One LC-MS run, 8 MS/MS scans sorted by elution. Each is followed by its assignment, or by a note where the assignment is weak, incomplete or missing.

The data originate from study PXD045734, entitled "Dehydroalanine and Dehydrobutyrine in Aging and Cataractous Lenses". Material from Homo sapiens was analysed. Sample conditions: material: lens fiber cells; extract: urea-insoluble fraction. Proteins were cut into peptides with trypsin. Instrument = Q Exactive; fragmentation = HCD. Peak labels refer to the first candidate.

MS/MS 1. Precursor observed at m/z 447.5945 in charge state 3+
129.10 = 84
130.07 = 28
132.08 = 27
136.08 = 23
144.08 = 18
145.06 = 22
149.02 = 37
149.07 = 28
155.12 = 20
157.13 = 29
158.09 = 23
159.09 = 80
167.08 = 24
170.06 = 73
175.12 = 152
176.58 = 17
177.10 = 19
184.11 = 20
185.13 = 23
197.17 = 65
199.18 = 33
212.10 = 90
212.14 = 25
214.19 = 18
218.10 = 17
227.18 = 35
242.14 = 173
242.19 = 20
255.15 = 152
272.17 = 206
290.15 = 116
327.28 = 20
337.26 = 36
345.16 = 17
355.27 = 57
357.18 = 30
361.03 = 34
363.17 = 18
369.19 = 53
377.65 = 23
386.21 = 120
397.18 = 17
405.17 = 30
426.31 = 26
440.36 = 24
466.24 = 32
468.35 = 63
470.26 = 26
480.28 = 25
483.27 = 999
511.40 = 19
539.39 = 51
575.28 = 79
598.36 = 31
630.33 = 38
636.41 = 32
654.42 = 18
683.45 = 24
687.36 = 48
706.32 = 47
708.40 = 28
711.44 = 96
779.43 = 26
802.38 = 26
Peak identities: y1 at 175.12 | y2 at 272.17 | y3 at 386.21 | y4 at 483.27 | y4(2+) at 242.14 | y5 at 630.33 | y6 at 687.36 | y7 at 802.38 | b2 at 242.19 | b3 at 355.27 | b4 at 468.35 | b5 at 539.39 | b6 at 654.42 | b7 at 711.44 | y1-NH3 at 158.09 | y2-NH3 at 255.15 | y3-NH3 at 369.19 | y4-NH3 at 466.24 | b3-H2O at 337.26 | b6-H2O at 636.41 | a2 at 214.19 | a3 at 327.28 | a4 at 440.36 | a5 at 511.40 | a7 at 683.45 | int(IA-CO) at 157.13 | int(PN-CO) at 184.11 | int(IA) at 185.13 | int(II-CO) at 199.18 | int(PN) at 212.10 | int(II) at 227.18 | int(IAN[Deamidated]G) at 357.18
Ranked matches:
  KIIIAN[Deamidated]GFPNPR: very strong, 99%
Elemental formula: C62H101N17O16; Theoretical neutral mass: 1339.7612 Da; Precursor error: +0.3 ppm; Share of listed intensity explained: 71%; Backbone bonds with an ion: 10 of 11; Precursor neutral mass: 1339.762 Da

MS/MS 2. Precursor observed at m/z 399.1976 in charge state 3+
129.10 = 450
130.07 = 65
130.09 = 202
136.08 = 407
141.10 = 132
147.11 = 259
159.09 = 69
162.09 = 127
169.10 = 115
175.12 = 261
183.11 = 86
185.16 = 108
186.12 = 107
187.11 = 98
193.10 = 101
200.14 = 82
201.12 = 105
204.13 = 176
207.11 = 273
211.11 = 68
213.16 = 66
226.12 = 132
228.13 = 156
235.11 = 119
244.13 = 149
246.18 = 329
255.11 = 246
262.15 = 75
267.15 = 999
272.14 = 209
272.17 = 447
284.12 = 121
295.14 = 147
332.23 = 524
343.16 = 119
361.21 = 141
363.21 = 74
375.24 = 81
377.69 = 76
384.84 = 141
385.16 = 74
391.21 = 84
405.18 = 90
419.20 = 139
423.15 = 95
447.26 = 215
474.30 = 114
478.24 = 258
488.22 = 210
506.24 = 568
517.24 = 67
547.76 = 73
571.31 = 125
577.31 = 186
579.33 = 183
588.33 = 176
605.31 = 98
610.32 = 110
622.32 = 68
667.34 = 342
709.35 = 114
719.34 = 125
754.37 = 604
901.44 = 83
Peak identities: y1 at 147.11 | y2 at 332.23 | y3 at 447.26 | y4 at 610.32 | y5 at 667.34 | y6 at 754.37 | y6(2+) at 377.69 | y7 at 901.44 | b2 at 295.14 | y1-H2O at 129.10 | y1-NH3 at 130.09 | a2 at 267.15 | int(SGYD) at 423.15 | Y immonium at 136.08
Ranked matches:
  FFFSGYDK[Carbamidomethyl]K: moderate, 70%
Precursor neutral mass: 1194.571 Da

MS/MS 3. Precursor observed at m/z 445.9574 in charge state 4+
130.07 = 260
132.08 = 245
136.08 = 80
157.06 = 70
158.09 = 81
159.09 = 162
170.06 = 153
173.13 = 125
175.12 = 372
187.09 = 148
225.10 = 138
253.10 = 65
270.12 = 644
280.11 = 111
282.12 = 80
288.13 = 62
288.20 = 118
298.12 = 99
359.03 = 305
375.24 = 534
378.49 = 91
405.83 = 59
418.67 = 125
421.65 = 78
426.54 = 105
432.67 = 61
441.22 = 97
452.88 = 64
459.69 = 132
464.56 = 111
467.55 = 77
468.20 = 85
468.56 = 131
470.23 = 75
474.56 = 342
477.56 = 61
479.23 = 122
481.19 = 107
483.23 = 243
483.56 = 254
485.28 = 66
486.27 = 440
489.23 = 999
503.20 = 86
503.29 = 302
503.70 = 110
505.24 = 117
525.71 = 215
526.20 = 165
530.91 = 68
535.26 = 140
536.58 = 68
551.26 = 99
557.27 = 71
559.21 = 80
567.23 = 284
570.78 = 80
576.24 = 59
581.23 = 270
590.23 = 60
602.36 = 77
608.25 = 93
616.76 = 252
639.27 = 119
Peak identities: none made
Ranked matches: no peptide assigned
Precursor neutral mass: 1779.800 Da

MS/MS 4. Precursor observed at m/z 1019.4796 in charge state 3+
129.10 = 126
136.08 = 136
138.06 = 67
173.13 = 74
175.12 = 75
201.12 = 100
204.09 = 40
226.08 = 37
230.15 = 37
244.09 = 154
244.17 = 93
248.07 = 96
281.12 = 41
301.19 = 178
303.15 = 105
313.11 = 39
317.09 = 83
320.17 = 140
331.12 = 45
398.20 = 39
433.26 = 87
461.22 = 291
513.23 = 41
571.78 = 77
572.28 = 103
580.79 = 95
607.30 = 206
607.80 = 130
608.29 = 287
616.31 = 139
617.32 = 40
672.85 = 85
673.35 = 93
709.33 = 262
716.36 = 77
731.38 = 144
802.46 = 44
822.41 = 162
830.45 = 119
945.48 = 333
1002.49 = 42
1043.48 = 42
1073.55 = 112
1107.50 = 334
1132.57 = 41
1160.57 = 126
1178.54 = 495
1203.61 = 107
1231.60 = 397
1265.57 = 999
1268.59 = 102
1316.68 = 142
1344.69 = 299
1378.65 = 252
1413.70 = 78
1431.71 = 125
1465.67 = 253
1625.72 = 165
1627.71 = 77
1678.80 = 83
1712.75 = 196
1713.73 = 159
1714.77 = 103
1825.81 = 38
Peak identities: y2 at 244.17 | y3 at 301.19 | y4 at 461.22 | y5 at 608.29 | y6 at 709.33 | y7 at 822.41 | y10 at 1107.50 | y11 at 1178.54 | y12 at 1265.57 | y13 at 1378.65 | y14 at 1465.67 | y15 at 1625.72 | y16 at 1712.75 | y17 at 1825.81 | b2 at 320.17 | b3 at 433.26 | b6 at 731.38 | b7 at 830.45 | b8 at 945.48 | b9 at 1073.55 | b10 at 1160.57 | b10(2+) at 580.79 | b11 at 1231.60 | b11(2+) at 616.31 | b12 at 1344.69 | b12(2+) at 672.85 | b13 at 1431.71 | b13(2+) at 716.36 | b15 at 1678.80 | y1-H2O at 129.10 | b2-NH3 at 303.15 | b10-H2O(2+) at 571.78 | b11-H2O(2+) at 607.30 | b11-NH3(2+) at 607.80 | b13-H2O at 1413.70 | b20-H2O(2+) at 1043.48 | a7 at 802.46 | a10 at 1132.57 | a11 at 1203.61 | int(LS-CO) at 173.13 | int(LS) at 201.12 | int(AD[Dehydrated]G) at 226.08 | int(DQ) at 244.09 | int(SC[Carbamidomethyl]) at 248.07 | int(SAD[Dehydrated]G) at 313.11 | int(DQS) at 331.12 | int(PSNV) at 398.20 | int(PSNVD) at 513.23 | Y immonium at 136.08 | b10-H2O(2+) M+1 at 572.28 | b12(2+) M+1 at 673.35
Ranked matches:
  YRLPSNVDQSALSC[Carbamidomethyl]SLSAD[Dehydrated]GMLTFC[Carbamidomethyl]GPK: strong, 85%
Elemental formula: C130H206N36O43S3; Theoretical neutral mass: 3055.4202 Da; Precursor error: -1.0 ppm; Share of listed intensity explained: 89%; Backbone bonds with an ion: 21 of 27; Precursor neutral mass: 3055.417 Da

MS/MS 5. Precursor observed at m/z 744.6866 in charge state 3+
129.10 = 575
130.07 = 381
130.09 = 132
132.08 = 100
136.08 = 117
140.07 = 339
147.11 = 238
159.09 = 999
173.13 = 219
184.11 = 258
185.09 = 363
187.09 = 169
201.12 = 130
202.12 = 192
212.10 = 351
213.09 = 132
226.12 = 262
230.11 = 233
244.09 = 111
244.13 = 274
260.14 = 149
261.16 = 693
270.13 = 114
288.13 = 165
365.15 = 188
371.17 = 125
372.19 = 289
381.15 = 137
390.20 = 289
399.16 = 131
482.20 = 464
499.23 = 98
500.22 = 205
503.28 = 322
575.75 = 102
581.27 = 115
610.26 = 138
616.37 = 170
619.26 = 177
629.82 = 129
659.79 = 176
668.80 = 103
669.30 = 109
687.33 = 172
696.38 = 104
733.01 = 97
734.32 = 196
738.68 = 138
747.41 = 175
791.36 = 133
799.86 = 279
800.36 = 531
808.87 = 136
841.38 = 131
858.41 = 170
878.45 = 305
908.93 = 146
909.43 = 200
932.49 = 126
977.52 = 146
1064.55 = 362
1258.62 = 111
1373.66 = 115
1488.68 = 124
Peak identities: y1 at 147.11 | y2 at 261.16 | y3 at 390.20 | y4 at 503.28 | y5 at 616.37 | y6 at 747.41 | y7 at 878.45 | y8 at 977.52 | y9 at 1064.55 | y11 at 1258.62 | y11(2+) at 629.82 | y12 at 1373.66 | y12(2+) at 687.33 | y13 at 1488.68 | y14(2+) at 808.87 | y15(2+) at 858.41 | y16(2+) at 908.93 | b2 at 230.11 | y1-H2O at 129.10 | y1-NH3 at 130.09 | y2-NH3 at 244.13 | y3-H2O at 372.19 | y3-NH3(2+) at 187.09 | y14-H2O(2+) at 799.86 | y14-NH3(2+) at 800.36 | b2-H2O at 212.10 | b2-NH3 at 213.09 | b3-NH3 at 399.16 | b4-H2O at 499.23 | b4-NH3 at 500.22 | b7-H2O at 841.38 | b10-H2O(2+) at 575.75 | b11-H2O(2+) at 619.26 | b12-H2O(2+) at 668.80 | b13-H2O(2+) at 734.32 | a2 at 202.12 | p-H2O(3+) at 738.68 | int(TV-CO) at 173.13 | int(TV) at 201.12 | int(QN[Deamidated]) at 244.09 | int(TW-CO) at 260.14 | int(TW) at 288.13 | W immonium at 159.09 | b12-H2O(2+) M+1 at 669.30 | y16(2+) M+1 at 909.43
Ranked matches:
  QTWTVQN[Deamidated]N[Deamidated]GHSVMMLLENK: strong, 90%
  QTWTVQ[Deamidated]NN[Deamidated]GHSVMMLLENK: very weak, 10%
Elemental formula: C95H150N26O32S2; Theoretical neutral mass: 2231.0351 Da; Precursor error: +1.3 ppm; Share of listed intensity explained: 73%; Backbone bonds with an ion: 16 of 18; Precursor neutral mass: 2231.038 Da

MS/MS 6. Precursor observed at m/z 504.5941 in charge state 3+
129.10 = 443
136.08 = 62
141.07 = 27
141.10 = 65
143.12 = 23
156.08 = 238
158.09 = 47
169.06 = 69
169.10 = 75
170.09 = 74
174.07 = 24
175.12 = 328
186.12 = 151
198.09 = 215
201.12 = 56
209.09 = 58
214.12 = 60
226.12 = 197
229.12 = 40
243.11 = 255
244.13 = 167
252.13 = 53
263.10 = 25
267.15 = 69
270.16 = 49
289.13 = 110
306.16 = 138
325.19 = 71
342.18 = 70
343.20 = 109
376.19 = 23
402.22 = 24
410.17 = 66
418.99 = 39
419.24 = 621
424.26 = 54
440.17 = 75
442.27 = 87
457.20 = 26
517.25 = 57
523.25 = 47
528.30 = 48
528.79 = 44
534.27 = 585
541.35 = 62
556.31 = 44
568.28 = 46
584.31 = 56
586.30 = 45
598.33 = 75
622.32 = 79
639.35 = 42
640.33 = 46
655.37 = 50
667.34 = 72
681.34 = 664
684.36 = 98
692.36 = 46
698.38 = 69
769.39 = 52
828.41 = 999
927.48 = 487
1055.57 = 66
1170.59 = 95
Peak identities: y1 at 175.12 | y2 at 306.16 | y3 at 419.24 | y4 at 534.27 | y5 at 681.34 | y6 at 828.41 | y7 at 927.48 | y8 at 1055.57 | y8(2+) at 528.30 | y9 at 1170.59 | y11(2+) at 692.36 | b2 at 243.11 | b3 at 342.18 | b4 at 457.20 | b6 at 684.36 | y1-NH3 at 158.09 | y2-NH3 at 289.13 | y3-NH3 at 402.22 | y4-NH3 at 517.25 | b4-NH3 at 440.17 | b5-NH3 at 568.28 | b6-NH3 at 667.34 | int(NV-CO) at 186.12 | int(DL-CO) at 201.12 | int(NV) at 214.12 | int(DL) at 229.12 | int(DK) at 244.13 | int(FD) at 263.10 | int(VDK) at 343.20 | int(FDL) at 376.19 | int(FFD) at 410.17 | int(VDKV) at 442.27 | int(FFDL) at 523.25
Ranked matches:
  [Carbamidomethyl]-ANVDKVFFDLMR: strong, 90%
Elemental formula: C68H106N18O19S; Theoretical neutral mass: 1510.7602 Da; Precursor error: +0.2 ppm; Share of listed intensity explained: 69%; Backbone bonds with an ion: 11 of 11; Precursor neutral mass: 1510.760 Da

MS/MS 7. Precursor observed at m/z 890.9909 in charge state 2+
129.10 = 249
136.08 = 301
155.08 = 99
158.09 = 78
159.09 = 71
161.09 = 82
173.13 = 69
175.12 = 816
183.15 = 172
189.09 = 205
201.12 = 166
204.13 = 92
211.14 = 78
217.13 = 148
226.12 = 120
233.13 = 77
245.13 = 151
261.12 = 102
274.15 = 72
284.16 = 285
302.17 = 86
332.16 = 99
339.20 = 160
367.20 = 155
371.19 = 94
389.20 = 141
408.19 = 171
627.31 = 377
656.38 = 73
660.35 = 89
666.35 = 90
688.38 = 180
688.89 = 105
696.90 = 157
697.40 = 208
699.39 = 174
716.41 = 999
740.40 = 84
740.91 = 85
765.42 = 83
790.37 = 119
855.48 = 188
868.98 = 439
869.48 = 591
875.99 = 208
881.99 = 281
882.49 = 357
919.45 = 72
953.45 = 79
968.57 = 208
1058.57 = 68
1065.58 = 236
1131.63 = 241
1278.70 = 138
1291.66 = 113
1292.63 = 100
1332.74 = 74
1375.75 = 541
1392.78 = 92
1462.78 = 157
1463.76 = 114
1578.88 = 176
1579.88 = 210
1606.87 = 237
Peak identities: y1 at 175.12 | y6 at 716.41 | y11 at 1392.78 | y11(2+) at 696.90 | y12(2+) at 740.40 | b2 at 189.09 | b3 at 302.17 | b4 at 389.20 | b9 at 1065.58 | b14 at 1606.87 | y1-NH3 at 158.09 | y6-NH3 at 699.39 | y7-NH3 at 855.48 | y8-NH3 at 968.57 | y9-NH3 at 1131.63 | y10-NH3 at 1278.70 | y11-NH3 at 1375.75 | y11-NH3(2+) at 688.38 | y12-NH3 at 1462.78 | b3-H2O at 284.16 | b4-H2O at 371.19 | a2 at 161.09 | a14 at 1578.88 | p-H2O(2+) at 881.99 | p-NH3(2+) at 882.49 | int(SL-CO) at 173.13 | int(SL) at 201.12 | int(PF-CO) at 217.13 | int(PF) at 245.13 | int(SPF) at 332.16 | int(PFY) at 408.19 | Y immonium at 136.08 | y11(2+) M+1 at 697.40 | y12(2+) M+1 at 740.91 | a14 M+1 at 1579.88
Ranked matches:
  TSLSPFYLRPPSFLR: strong, 90%
Elemental formula: C85H129N21O21; Theoretical neutral mass: 1779.9672 Da; Precursor error: +0.0 ppm; Share of listed intensity explained: 65%; Backbone bonds with an ion: 5 of 14; Precursor neutral mass: 1779.967 Da

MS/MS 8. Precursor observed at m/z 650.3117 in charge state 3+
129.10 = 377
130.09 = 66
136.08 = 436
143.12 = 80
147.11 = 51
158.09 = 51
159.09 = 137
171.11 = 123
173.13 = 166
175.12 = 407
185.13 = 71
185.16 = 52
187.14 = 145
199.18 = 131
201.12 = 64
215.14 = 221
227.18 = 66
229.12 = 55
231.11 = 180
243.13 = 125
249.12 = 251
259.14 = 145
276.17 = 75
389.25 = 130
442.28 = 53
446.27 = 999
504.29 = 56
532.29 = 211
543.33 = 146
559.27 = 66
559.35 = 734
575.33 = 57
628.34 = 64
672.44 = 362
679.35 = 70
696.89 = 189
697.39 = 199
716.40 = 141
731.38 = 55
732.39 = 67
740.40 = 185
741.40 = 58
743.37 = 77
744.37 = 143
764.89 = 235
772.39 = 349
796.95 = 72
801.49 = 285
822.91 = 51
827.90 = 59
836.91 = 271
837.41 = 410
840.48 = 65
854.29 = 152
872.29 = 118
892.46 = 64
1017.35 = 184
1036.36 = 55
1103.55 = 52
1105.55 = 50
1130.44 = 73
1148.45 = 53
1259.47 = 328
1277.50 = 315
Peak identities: y1 at 175.12 | y2 at 276.17 | y3 at 389.25 | y4 at 446.27 | y5 at 559.35 | y6 at 672.44 | y7 at 801.49 | y11(2+) at 679.35 | y13(2+) at 772.39 | y14(2+) at 836.91 | b7 at 872.29 | b9 at 1148.45 | b10 at 1277.50 | y1-NH3 at 158.09 | y2-NH3 at 259.14 | y14-H2O(2+) at 827.90 | b7-H2O at 854.29 | b8-H2O at 1017.35 | b9-H2O at 1130.44 | b10-H2O at 1259.47 | a2 at 249.12 | int(LG-CO) at 143.12 | int(LG) at 171.11 | int(IT-CO) at 187.14 | int(IL-CO) at 199.18 | int(IT) at 215.14 | int(IL) at 227.18 | int(LE) at 243.13 | Y immonium at 136.08 | y14(2+) M+1 at 837.41
Ranked matches:
  EFEGEEEYLEILGITR and a sodium ion in place of a proton (+21.982 Da), position not fixed by the fragments: strong, 90%
Precursor neutral mass: 1947.913 Da